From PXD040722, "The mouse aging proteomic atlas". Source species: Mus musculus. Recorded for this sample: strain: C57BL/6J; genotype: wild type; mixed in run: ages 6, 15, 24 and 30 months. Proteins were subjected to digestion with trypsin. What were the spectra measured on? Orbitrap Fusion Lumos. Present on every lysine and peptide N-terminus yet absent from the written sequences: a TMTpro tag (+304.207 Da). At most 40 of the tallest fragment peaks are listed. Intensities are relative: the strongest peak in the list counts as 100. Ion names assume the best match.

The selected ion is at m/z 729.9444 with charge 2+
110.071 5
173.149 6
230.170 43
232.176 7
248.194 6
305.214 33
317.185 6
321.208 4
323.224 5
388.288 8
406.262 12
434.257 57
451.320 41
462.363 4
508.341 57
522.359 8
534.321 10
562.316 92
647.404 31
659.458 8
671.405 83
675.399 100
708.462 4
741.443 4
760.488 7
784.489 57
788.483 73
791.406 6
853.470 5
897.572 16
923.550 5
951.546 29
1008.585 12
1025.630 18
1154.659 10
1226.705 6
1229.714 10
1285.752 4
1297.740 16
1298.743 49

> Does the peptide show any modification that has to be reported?
No modification to report.

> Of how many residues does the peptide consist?
7 residues in total.

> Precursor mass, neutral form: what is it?
It comes to 1457.874 Da, via (m/z − 1.00728) × 2.

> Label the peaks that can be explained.
y1+ (451.320), y2+ (508.341), y3+ (671.405), y4+ (784.489), y5+ (897.572), y6+ (1025.630), b1+ (434.257), b2+ (562.316), b3+ (675.399), b4+ (788.483), b5+ (951.546), a1+ (406.262), a2+ (534.321), a3+ (647.404), a4+ (760.488), a5+ (923.550), whole tag (305.214)

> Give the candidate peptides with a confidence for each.
EQIIYGK
Conf.: almost certain

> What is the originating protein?
Growth/differentiation factor 8 (Mstn, O08689), residues 358 to 364.

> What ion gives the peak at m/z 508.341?
At m/z 508.341 the ion is y2+, which denotes the last 2 residues (GK), charge 1+.

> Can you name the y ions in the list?
y1, y2, y3, y4, y5 and y6.

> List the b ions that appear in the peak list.
b1, b2, b3, b4 and b5.